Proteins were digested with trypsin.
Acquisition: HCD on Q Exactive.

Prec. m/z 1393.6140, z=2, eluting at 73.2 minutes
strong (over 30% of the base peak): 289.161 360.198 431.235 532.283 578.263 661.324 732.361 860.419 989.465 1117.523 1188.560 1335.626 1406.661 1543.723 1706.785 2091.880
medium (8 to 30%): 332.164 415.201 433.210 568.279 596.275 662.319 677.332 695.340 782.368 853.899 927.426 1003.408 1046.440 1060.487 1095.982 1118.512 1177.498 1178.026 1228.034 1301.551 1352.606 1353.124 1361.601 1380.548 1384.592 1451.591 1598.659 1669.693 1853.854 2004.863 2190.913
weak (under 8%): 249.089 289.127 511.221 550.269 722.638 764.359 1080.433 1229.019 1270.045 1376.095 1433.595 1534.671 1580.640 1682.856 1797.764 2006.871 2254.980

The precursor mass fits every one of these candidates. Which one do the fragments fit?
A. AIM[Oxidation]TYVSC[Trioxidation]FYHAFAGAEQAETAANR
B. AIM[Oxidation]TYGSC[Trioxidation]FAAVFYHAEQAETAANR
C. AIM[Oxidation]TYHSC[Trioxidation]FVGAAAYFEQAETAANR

A. The b and y ion matches total 36 for A, 19 for B and 18 for C.

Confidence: 90%
Fragment assignments: y2 (289.161); y3 (360.198); y4 (431.235); y5 (532.283); y6 (661.324); y7 (732.361); y8 (860.419); y9 (989.465); y10 (1060.487); y11 (1117.523); y12 (1188.560); y13 (1335.626); y14 (1406.661); y15 (1543.723); y16 (1706.785); y16++ (853.899); y17 (1853.854); y17++ (927.426); y18 (2004.863); y19 (2091.880); y19++ (1046.440); y20++ (1095.982); y21++ (1177.498); y22++ (1228.034); y23++ (1301.551); b3 (332.164); b4 (433.210); b5 (596.275); b6 (695.340); b7 (782.368); b9 (1080.433); b11 (1380.548); b12 (1451.591); b13 (1598.659); b14 (1669.693); b16 (1797.764); b4-H2O (415.201); b5-H2O (578.263); b6-H2O (677.332); b7-H2O (764.359); b12-H2O (1433.595); b13-CH4SO (1534.671); b13-H2O (1580.640); a5 (568.279); prec-H2O++ (1384.592); int M[Oxidation]T (249.089); int M[Oxidation]TYV (511.221)